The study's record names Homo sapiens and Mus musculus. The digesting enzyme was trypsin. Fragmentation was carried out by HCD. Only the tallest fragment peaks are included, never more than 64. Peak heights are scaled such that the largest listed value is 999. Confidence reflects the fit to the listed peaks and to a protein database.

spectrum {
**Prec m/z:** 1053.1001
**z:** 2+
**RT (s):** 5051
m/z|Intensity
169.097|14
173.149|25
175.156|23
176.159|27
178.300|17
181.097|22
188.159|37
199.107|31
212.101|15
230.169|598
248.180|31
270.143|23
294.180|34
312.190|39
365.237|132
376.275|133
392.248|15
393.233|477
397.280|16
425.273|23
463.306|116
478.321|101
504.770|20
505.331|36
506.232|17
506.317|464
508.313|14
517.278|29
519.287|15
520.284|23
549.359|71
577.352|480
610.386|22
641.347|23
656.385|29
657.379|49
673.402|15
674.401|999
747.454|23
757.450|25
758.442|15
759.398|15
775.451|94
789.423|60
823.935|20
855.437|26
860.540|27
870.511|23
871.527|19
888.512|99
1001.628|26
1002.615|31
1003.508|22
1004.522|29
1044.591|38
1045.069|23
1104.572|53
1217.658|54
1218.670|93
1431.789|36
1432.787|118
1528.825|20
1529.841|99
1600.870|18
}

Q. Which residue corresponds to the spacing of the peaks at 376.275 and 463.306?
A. Delta = 87.031; match: serine (S) (residue mass 87.032).

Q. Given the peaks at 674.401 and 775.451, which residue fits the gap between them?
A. The two peaks differ by 101.050; this matches threonine (T), residue mass 101.048.

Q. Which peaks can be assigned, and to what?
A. 376.275 y1 +K[TMT6plex]; 463.306 y2 +S; 789.423 y5 +DPN; 1003.508 y7 +DV; 1104.572 y8 +T; 1217.658 y9 +L; 393.233 b1 +[TMT6plex]-Y; 506.317 b2 +L; 577.352 b3 +A; 674.401 b4 +P; 775.451 b5 +T; 1001.628 b7 +IL; 1431.789 b11; 1528.825 b12 +P; 657.379 y4-NH3; 656.385 b4-H2O; 757.450 b5-H2O; 365.237 a1; 478.321 a2; 549.359 a3; 747.454 a5; 1044.591 parent-NH3^2; 169.097 int AP; 181.097 int PT-H2O; 199.107 int PT; 212.101 int PN; 270.143 int APT; 294.180 int PTI-H2O; 312.190 int PTI; 425.273 int PTIL; 641.347 int PTILTD; 230.169 whole tag

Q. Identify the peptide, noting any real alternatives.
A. [TMT6plex]-YLAPTILTDVDPNSK[TMT6plex]
Estimated confidence: confident, 99%

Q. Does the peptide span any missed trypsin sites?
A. The peptide contains none.

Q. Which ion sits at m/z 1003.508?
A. You are looking at y7 at m/z 1003.508, which corresponds to the last 7 residues (DVDPNSK), charge 1+.

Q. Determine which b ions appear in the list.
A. b1, b2, b3, b4, b5, b7, b11 and b12.

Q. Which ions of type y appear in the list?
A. y1, y2, y5, y7, y8 and y9.